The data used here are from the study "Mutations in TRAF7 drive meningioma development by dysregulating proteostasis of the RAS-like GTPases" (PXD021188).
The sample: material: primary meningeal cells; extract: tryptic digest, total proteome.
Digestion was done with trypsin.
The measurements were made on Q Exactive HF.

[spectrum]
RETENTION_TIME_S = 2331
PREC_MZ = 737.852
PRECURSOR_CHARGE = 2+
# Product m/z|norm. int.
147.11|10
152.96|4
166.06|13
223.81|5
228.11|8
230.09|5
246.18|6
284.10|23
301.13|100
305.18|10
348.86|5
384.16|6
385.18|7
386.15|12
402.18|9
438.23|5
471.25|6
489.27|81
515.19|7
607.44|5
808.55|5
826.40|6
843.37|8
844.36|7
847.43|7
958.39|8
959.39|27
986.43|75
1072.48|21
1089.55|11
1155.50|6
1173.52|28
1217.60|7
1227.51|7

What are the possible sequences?
C(+57.02)PQELSRDPSGTK [confident]

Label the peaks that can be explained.
y5 = 489.27 | b8 = 986.43 | b3 = 386.15 | y10 = 1089.55 | y3 = 305.18 | y1 = 147.11 | b4 = 515.19 | y11 = 1217.60 | y8 = 847.43 | y5-H2O = 471.25 | a2 = 230.09

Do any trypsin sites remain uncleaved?
missed=1; after R7.